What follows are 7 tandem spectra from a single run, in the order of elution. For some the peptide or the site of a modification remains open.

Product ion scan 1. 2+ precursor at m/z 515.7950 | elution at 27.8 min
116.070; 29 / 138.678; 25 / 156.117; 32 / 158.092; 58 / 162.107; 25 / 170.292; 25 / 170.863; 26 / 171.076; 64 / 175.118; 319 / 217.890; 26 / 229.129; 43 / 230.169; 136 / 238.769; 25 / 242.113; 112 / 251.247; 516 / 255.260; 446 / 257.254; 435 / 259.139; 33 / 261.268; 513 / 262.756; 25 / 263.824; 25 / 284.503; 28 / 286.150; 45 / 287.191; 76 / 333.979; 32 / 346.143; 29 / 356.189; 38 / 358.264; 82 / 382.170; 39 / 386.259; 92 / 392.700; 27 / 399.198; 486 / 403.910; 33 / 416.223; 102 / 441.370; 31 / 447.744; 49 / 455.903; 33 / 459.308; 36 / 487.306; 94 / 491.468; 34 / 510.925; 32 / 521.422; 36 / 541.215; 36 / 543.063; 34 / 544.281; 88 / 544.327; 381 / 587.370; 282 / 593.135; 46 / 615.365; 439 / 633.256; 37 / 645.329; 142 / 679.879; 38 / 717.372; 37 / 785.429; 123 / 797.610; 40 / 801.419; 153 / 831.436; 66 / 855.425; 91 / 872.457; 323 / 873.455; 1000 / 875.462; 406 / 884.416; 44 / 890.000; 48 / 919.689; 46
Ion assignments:
y1: 175.12
y4: 416.22
y6: 544.28
y7: 645.33
b1: 287.19
b2: 386.26
b3: 487.31
b4: 544.33
b5: 615.37
b7: 785.43
y1-17: 158.09
y2-17: 229.13
y3-17: 286.15
y4-17: 399.20
a2: 358.26
a3: 459.31
a5: 587.37
int. GAP(+15.99): 242.11
whole tag: 230.17
First choice: (+229.16)-GVTGAP(+15.99)GAR
Chance of being right: 75%
Measured neutral mass: 1029.575 Da

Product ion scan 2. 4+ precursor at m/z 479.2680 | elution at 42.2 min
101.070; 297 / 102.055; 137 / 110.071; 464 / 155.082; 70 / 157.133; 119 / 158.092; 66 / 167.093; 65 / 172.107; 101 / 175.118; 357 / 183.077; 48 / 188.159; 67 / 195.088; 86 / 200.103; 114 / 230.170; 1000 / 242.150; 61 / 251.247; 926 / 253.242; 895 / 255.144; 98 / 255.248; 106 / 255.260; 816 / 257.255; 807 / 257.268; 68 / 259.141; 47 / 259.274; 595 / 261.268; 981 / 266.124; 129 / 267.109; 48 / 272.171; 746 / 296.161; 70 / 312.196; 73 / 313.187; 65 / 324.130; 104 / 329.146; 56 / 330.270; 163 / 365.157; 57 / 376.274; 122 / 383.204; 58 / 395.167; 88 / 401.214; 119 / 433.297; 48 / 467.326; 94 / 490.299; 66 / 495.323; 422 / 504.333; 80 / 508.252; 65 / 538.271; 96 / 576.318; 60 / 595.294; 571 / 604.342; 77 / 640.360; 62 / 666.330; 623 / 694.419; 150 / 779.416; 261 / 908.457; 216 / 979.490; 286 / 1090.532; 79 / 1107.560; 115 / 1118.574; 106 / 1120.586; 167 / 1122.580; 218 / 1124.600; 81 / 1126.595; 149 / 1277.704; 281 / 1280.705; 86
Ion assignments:
y1: 175.12
y2: 272.17
y3: 401.21
y4: 538.27
y5: 595.29
y6: 666.33
y7: 779.42
y8: 908.46
y9: 979.49
y10: 1107.56
b2: 495.32
b3(2+): 312.20
b4: 694.42
y1-17: 158.09
y2-17: 255.14
y3-18: 383.20
y10-17: 1090.53
a1: 330.27
a2: 467.33
int. LAG: 242.15
int. AGH: 266.12
int. QAL: 313.19
int. GHE: 324.13
int. QAE: 329.15
int. AGHE: 395.17
imm(Q): 101.07
imm(E): 102.06
imm(H): 110.07
whole tag: 230.17
First choice: (+229.16)-KHQALQAELAGHEPR
Chance of being right: 90%
Other candidates: K(+229.16)HQALQAELAGHEPR, probability 5%
The site of the modification is ambiguous.
PTMs: a TMT 6/10/11-plex tag on the N-terminus
Error: -0.3 ppm
Protein's organism: Mytilus galloprovincialis
Measured neutral mass: 1913.043 Da

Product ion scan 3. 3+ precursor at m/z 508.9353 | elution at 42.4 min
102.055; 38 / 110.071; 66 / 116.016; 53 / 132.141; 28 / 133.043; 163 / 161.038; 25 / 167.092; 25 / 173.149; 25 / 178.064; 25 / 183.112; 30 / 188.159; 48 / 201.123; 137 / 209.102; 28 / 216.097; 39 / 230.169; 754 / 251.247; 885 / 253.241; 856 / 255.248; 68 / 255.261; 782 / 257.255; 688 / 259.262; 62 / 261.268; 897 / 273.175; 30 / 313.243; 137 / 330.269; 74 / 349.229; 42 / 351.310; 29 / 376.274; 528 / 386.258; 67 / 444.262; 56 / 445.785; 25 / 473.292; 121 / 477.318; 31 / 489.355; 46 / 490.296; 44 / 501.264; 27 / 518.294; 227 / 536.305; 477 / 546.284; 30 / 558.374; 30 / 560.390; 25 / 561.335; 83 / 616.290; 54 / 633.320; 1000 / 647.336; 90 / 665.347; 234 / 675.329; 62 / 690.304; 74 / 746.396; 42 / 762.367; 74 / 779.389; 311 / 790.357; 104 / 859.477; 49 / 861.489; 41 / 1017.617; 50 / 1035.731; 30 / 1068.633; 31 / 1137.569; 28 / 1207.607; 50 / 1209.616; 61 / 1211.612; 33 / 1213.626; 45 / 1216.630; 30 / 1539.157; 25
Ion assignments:
y1: 376.27
y2: 536.31
y3: 665.35
y4: 779.39
b2: 518.29
b3: 633.32
y3-18: 647.34
y4-17: 762.37
b2-17: 501.26
b3-17: 616.29
a1: 133.04
a2: 490.30
imm(E): 102.06
whole tag: 230.17
First choice: C(+57.02)K(+229.16)DINEC(+57.02)K(+229.16)
Chance of being right: 99%
PTMs: carbamidomethylation on C1, a TMT 6/10/11-plex tag on K2, carbamidomethylation on C7 and a TMT 6/10/11-plex tag on K8
Error: -0.1 ppm
Protein's organism: Mytilus galloprovincialis
Measured neutral mass: 1523.784 Da

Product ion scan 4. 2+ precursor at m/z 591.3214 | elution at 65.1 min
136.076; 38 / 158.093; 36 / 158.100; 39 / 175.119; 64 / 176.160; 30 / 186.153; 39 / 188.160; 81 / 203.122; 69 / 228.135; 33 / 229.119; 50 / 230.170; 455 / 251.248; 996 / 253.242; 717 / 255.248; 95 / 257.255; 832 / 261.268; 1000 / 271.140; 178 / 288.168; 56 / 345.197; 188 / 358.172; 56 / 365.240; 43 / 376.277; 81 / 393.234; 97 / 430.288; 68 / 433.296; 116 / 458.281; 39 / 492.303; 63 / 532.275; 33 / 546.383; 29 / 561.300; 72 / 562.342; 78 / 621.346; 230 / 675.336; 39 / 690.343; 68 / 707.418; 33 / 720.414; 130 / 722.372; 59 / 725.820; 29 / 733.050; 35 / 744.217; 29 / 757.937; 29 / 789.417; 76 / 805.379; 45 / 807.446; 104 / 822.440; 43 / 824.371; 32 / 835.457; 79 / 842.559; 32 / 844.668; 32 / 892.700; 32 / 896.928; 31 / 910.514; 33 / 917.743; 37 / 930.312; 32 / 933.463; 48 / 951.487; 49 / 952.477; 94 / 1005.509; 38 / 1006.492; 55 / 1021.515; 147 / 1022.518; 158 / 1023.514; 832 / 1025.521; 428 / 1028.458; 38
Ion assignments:
y1: 175.12
y2: 288.17
y5: 561.30
y6: 690.34
y7: 789.42
b1: 393.23
b2: 492.30
b3: 621.35
b4: 720.41
b5: 807.45
y1-17: 158.09
y2-17: 271.14
y3-17: 358.17
a1: 365.24
imm(Y): 136.08
whole tag: 230.17
First choice: (+229.16)-YVEVSSP(+15.99)R
Chance of being right: 40%
Measured neutral mass: 1180.628 Da

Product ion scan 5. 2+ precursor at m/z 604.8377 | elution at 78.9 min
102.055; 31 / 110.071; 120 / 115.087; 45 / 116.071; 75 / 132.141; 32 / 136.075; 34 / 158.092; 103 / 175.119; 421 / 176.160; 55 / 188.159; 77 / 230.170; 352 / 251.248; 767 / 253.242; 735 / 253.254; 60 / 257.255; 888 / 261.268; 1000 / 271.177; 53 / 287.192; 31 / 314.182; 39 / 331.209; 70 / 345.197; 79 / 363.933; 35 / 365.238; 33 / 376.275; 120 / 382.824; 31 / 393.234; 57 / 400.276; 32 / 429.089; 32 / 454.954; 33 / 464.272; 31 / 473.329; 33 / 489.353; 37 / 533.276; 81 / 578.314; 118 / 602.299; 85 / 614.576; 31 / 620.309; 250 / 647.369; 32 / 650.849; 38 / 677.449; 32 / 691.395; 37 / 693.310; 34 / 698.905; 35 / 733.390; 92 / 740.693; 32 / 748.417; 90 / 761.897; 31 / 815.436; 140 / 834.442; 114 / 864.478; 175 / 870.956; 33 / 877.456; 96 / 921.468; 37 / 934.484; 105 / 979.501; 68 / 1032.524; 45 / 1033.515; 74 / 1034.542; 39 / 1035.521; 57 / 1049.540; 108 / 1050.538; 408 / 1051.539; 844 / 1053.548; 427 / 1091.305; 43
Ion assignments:
y1: 175.12
y3: 331.21
y8: 815.44
b1: 393.23
b2: 464.27
b3: 578.31
b4: 691.40
b5: 748.42
b6: 877.46
b7: 934.48
y1-17: 158.09
y3-17: 314.18
a1: 365.24
imm(E): 102.06
imm(Y): 136.08
whole tag: 230.17
First choice: (+229.16)-YANIGEGVR selected as M+1
Chance of being right: 90%
PTMs: a TMT 6/10/11-plex tag on the N-terminus
Measured neutral mass: 1207.661 Da (M+1 peak)

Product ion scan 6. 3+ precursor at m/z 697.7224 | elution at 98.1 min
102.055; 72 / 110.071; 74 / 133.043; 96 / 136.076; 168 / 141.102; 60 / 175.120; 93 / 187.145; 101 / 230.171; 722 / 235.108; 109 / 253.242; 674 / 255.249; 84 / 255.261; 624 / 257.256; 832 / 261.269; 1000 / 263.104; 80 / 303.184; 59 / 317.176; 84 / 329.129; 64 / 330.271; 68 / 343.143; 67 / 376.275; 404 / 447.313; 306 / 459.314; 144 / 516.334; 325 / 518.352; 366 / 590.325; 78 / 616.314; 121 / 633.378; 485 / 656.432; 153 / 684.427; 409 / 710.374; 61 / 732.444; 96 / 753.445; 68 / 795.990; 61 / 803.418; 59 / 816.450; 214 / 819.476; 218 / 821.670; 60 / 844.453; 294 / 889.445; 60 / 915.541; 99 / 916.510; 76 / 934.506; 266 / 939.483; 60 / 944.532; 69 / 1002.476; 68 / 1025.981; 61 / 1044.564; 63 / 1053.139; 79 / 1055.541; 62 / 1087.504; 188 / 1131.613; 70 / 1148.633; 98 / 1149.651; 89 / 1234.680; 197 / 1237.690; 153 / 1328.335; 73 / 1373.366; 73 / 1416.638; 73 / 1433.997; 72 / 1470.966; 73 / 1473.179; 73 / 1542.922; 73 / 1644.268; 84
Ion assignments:
y1: 376.28
y2: 447.31
y3: 518.35
y4: 633.38
y5: 732.44
y6: 819.48
y7: 934.51
y9: 1148.63
b2: 459.31
b3: 516.33
b5: 684.43
b6: 844.45
b8: 1044.56
y9-17: 1131.61
a1: 330.27
a5: 656.43
int. PAC(+57.02): 329.13
imm(C(cam)): 133.04
whole tag: 230.17
First choice: K(+229.16)TGPAC(+57.02)VTLDSVDAAK(+229.16)
Chance of being right: 98%
PTMs: a TMT 6/10/11-plex tag on K1, carbamidomethylation on C6 and a TMT 6/10/11-plex tag on K16
Error: +0.3 ppm
Measured neutral mass: 2090.145 Da

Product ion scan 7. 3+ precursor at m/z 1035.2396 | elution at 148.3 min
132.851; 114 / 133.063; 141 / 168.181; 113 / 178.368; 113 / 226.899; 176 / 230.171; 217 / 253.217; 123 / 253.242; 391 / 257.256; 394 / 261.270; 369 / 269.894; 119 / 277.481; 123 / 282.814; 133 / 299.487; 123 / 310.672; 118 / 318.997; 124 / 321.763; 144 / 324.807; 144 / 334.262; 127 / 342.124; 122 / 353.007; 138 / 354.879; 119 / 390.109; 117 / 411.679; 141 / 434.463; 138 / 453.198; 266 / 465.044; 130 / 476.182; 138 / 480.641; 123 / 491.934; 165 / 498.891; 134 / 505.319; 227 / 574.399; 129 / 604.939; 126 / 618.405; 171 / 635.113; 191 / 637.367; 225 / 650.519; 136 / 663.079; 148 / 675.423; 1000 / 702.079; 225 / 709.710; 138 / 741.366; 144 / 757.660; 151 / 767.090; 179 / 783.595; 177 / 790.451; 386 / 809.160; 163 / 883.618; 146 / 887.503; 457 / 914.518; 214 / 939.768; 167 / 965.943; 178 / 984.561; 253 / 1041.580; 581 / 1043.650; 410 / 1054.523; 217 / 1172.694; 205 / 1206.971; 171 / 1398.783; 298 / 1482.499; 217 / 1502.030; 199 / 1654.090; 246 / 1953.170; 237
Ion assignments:
y2: 505.32
y3: 618.41
y4: 675.42
y5: 790.45
y6: 887.50
y7: 984.56
y8: 1041.58
b5: 1043.65
b6: 1172.69
b8: 1398.78
int. EPEP: 453.20
whole tag: 230.17
First choice: (+229.16)-VEIK(+229.16)DEPEPEPEVLGPPN(+0.98)GLEK(+229.16)
Chance of being right: 90%
PTMs: a TMT 6/10/11-plex tag on the N-terminus, a TMT 6/10/11-plex tag on K4, deamidation on N18 and a TMT 6/10/11-plex tag on K22
Error: +0.8 ppm
Protein's organism: Mytilus galloprovincialis
Measured neutral mass: 3102.697 Da

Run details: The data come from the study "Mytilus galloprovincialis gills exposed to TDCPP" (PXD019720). Species sampled: Mytilus galloprovincialis. Recorded for this sample: run type: fraction series; material: gills; mixed conditions: control, solvent control (acetone) and TDCPP 10 µg/L at 7 and 28 days; extract: high pH reversed-phase peptide fraction; fraction: fraction 3. Protein cleavage by trypsin. The experiment used LTQ Orbitrap Elite as its mass spectrometer.